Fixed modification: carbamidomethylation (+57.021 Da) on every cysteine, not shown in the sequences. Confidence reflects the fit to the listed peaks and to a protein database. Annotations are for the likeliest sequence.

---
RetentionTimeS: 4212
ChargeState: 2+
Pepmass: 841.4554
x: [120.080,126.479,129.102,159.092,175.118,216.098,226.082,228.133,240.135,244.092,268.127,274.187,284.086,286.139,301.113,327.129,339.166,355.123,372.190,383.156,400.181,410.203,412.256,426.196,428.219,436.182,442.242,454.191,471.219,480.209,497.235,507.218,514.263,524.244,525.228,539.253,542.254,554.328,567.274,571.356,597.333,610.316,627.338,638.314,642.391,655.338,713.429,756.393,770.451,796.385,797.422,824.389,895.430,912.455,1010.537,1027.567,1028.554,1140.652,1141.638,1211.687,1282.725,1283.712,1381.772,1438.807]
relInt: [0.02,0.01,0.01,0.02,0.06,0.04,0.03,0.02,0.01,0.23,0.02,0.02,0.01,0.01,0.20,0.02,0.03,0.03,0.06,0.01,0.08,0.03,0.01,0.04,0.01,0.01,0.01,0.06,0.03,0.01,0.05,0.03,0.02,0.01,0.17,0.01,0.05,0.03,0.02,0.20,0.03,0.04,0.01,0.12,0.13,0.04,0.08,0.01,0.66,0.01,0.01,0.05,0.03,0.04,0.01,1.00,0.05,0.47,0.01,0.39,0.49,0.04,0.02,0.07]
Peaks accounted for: 175.118 = y1+ +R | 274.187 = y2+ +V | 571.356 = y5+ +PTV | 642.391 = y6+ +A | 713.429 = y7+ +A | 770.451 = y8+ +G | 1027.567 = y10+ +WA | 1140.652 = y11+ +L | 1211.687 = y12+ +A | 1282.725 = y13+ +A | 1438.807 = y15+ +GV | 244.092 = b2+ +NE | 301.113 = b3+ +G | 400.181 = b4+ +V | 471.219 = b5+ +A | 542.254 = b6+ +A | 655.338 = b7+ +L | 912.455 = b9+ +WA | 554.328 = y5-NH3+ | 1010.537 = y10-NH3+ | 226.082 = b2-H2O+ | 284.086 = b3-NH3+ | 383.156 = b4-NH3+ | 454.191 = b5-NH3+ | 524.244 = b6-H2O+ | 525.228 = b6-NH3+ | 638.314 = b7-NH3+ | 824.389 = b8-NH3+ | 895.430 = b9-NH3+ | 216.098 = a2+ | 514.263 = a6+ | 228.133 = internal GVA | 240.135 = internal AAP | 268.127 = internal EGV-H2O | 286.139 = internal EGV | 442.242 = internal AALW | 159.092 = Imm-W
Best candidate: NEGVAALWAGAAPTVVR
Assignment confidence: 0.99
Alternative assignments: none close
Mods: none; Monoisotopic mass: 1680.8948 Da; Precursor error: +0.9 ppm; Explained intensity: 88%; Backbone bonds with an ion: 12 of 16; Protein: Mitochondrial 2-oxoglutarate/malate carrier protein (SMACR_12602, A0A8S8ZQB5); Protein positions: 198-214; Organism: Sordaria macrospora; Precursor neutral mass: 1680.896 Da; Residues the ladder does not order: N1-E2, W8-A9, P13-V15

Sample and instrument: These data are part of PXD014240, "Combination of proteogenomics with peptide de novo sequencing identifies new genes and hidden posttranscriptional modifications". Sample: Sordaria macrospora. The sample: strain: R19027 (wild type); genotype: wild type; genome: PRJNA391581; material: mycelium; time: 7 days; medium: BMM liquid medium; method: trypsin digestion, pH 8. The proteins were cleaved with trypsin.